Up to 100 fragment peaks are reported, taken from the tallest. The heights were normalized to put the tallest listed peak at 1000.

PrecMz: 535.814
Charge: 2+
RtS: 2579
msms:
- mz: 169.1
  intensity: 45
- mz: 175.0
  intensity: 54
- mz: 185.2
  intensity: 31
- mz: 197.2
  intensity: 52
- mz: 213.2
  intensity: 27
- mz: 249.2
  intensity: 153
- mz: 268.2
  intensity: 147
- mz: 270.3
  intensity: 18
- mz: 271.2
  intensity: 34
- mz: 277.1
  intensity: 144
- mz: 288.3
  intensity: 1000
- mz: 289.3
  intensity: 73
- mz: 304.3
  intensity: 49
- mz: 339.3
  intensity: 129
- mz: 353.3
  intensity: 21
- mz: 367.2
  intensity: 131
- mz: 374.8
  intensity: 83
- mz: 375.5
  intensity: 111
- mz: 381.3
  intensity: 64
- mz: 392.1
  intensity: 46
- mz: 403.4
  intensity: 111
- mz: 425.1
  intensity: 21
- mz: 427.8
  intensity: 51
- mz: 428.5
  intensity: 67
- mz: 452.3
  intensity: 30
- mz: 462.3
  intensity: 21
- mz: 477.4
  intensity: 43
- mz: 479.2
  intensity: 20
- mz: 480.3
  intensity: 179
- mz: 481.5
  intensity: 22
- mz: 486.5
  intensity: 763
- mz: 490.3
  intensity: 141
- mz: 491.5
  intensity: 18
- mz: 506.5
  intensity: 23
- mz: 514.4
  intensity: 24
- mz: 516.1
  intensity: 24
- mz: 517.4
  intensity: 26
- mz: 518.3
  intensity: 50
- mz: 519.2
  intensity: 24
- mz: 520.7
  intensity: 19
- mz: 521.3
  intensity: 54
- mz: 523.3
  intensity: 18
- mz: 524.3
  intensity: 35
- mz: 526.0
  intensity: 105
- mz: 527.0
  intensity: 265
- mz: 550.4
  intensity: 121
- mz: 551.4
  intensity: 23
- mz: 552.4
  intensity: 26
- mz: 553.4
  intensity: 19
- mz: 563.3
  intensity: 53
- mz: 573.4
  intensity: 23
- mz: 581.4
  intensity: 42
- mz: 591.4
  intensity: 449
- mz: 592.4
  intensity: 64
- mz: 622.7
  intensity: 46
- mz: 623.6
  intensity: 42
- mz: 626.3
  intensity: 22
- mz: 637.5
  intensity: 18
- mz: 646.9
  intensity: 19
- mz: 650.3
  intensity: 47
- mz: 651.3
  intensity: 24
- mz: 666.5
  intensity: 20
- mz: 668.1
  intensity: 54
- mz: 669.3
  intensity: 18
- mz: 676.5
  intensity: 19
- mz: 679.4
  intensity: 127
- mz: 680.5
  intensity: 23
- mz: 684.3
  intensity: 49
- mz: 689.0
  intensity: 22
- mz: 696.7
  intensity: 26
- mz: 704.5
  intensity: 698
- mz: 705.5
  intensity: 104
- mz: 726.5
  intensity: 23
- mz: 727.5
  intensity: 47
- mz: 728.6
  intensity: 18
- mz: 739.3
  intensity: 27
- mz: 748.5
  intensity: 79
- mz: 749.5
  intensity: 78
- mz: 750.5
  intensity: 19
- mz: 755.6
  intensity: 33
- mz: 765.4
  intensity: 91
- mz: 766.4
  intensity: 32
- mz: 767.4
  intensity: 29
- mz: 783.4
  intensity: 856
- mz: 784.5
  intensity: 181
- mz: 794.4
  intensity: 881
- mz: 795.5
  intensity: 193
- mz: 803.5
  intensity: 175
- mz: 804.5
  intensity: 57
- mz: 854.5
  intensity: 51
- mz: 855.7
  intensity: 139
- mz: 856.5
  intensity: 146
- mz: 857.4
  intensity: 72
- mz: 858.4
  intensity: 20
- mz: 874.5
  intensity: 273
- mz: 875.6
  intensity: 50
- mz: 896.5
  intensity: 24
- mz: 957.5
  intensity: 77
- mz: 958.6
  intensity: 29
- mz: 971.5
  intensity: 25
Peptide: VPAVLTSDLR
Confidence: 0.99
Molecular formula: C47H83N13O15
Monoisotopic mass: 1069.6132 Da
Intensity explained: 60%
Cleavages seen: 8 of 9
Neutral mass: 1069.613 Da
Order not shown by the fragments: L9-R10
Peak labels:
| m/z | ion |
|---|---|
| 169.1 | a2 |
| 197.2 | b2 |
| 268.2 | b3 |
| 270.3 | y2-H2O |
| 271.2 | y2-NH3 |
| 288.3 | y2 |
| 339.3 | a4 |
| 367.2 | b4 |
| 403.4 | y3 |
| 462.3 | b5-H2O |
| 480.3 | b5 |
| 481.5 | b5+i |
| 486.5 | y9^2 |
| 490.3 | y4 |
| 491.5 | y4+i |
| 527.0 | p-H2O^2 |
| 573.4 | y5-H2O |
| 581.4 | b6 |
| 591.4 | y5 |
| 592.4 | y5+i |
| 704.5 | y6 |
| 705.5 | y6+i |
| 765.4 | b8-H2O |
| 766.4 | b8-H2O+i |
| 783.4 | b8 |
| 784.5 | b8+i |
| 803.5 | y7 |
| 804.5 | y7+i |
| 856.5 | y8-H2O |
| 874.5 | y8 |
| 875.6 | y8+i |
| 971.5 | y9 |

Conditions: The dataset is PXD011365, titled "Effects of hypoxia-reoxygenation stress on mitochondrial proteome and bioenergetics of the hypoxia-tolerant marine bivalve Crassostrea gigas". Sample source (organism): Magallana gigas. Sample details: material: gill mitochondria. The proteins had been digested by trypsin. The fragmentation method was CID. Fragment tolerance: 0.5 m/z.